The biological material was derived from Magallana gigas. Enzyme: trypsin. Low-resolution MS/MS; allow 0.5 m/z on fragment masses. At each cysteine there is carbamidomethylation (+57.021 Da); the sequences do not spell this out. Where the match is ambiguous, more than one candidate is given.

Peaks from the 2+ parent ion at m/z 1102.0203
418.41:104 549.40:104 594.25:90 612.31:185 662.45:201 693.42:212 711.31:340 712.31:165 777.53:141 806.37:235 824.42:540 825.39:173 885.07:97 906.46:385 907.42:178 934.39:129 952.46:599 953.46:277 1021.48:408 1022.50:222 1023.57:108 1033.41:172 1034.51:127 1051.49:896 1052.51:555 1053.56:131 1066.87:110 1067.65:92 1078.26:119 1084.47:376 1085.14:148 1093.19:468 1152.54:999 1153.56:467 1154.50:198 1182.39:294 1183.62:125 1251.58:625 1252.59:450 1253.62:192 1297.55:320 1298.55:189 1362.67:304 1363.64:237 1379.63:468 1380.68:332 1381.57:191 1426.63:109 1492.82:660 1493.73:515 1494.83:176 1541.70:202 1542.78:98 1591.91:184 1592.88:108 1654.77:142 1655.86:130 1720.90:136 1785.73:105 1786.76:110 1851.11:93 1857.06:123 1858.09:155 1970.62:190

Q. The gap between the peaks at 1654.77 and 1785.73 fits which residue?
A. Peak-to-peak difference 130.96; matches methionine (M), residue mass 131.04.

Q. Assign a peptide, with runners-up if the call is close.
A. HSEEEVLQVMDEDLMALSK (prob. 99%)

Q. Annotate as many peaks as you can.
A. [(418.41, "y4"), (549.40, "y5"), (594.25, "b5-H2O"), (612.31, "b5"), (662.45, "y6"), (693.42, "b6-H2O"), (711.31, "b6"), (712.31, "b6 isotope"), (777.53, "y7"), (806.37, "b7-H2O"), (824.42, "b7"), (825.39, "b7 isotope"), (906.46, "y8"), (907.42, "y8 isotope"), (934.39, "b8-H2O"), (952.46, "b8"), (953.46, "b8 isotope"), (1021.48, "y9"), (1022.50, "y9 isotope"), (1033.41, "b9-H2O or y18++"), (1051.49, "b9"), (1052.51, "b9 isotope"), (1093.19, "p-H2O++"), (1152.54, "y10"), (1153.56, "y10 isotope"), (1182.39, "b10"), (1251.58, "y11"), (1252.59, "y11 isotope"), (1297.55, "b11"), (1298.55, "b11 isotope"), (1362.67, "y12-NH3"), (1363.64, "y12-NH3 isotope"), (1379.63, "y12"), (1380.68, "y12 isotope"), (1426.63, "b12"), (1492.82, "y13"), (1493.73, "y13 isotope"), (1541.70, "b13"), (1542.78, "b13 isotope"), (1591.91, "y14"), (1592.88, "y14 isotope"), (1654.77, "b14"), (1655.86, "b14 isotope"), (1720.90, "y15"), (1785.73, "b15"), (1786.76, "b15 isotope")]

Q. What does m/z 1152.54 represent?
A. The peak at m/z 1152.54 belongs to y10, i.e. the last 10 residues (MDEDLMALSK), charge 1+.

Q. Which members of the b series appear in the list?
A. b5, b6, b7, b8, b9, b10, b11, b12, b13, b14 and b15.

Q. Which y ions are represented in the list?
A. y4, y5, y6, y7, y8, y9, y10, y11, y12, y13, y14 and y15.